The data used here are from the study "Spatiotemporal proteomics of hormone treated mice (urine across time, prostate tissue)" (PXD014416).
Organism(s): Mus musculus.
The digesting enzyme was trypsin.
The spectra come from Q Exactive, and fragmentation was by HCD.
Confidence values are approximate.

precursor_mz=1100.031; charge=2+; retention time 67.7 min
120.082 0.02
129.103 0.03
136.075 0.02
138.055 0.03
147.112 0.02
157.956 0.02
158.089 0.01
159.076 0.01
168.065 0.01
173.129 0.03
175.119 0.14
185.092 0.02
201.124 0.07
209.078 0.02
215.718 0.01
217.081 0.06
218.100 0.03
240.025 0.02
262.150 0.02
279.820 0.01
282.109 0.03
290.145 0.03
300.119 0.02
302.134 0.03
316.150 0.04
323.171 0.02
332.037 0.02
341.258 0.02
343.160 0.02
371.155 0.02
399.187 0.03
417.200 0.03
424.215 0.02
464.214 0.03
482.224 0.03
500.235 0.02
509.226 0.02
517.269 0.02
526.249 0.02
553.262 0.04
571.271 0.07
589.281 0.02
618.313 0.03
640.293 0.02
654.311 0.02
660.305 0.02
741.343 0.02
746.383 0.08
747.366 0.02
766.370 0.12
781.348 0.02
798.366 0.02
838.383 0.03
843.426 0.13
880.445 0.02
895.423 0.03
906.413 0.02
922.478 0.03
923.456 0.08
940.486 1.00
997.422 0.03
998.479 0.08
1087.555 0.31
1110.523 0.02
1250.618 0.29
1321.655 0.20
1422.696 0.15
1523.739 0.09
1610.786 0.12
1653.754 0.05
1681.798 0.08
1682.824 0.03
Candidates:
- SLDTTASTTAYFPPGATLNDR | high
PTMs: none; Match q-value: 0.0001; Source protein: DnaJ homolog subfamily C member 10 (Dnajc10, Q9DC23); Observed mass: 2198.047 Da; Order not fixed by the main ion series: S1-L2, G15-A16, L18-N19
What each peak is: {"175.119": "y1 +R", "290.145": "y2 +D", "517.269": "y4 +LN", "618.313": "y5 +T", "746.383": "y7 +GA", "843.426": "y8 +P", "940.486": "y9 +P", "1087.555": "y10 +F", "1250.618": "y11 +Y", "1321.655": "y12 +A", "1422.696": "y13 +T", "1523.739": "y14 +T", "1610.786": "y15 +S", "1681.798": "y16 +A", "201.124": "b2 +SL", "316.150": "b3 +D", "417.200": "b4 +T", "589.281": "b6 +TA", "1682.824": "b17", "158.089": "y1-NH3", "922.478": "y9-H2O", "923.456": "y9-NH3", "399.187": "b4-H2O", "500.235": "b5-H2O", "571.271": "b6-H2O", "173.129": "a2", "159.076": "int. AS", "217.081": "int. DT", "323.171": "int. PPGA", "343.160": "int. LND", "120.082": "immonium F", "136.075": "immonium Y"}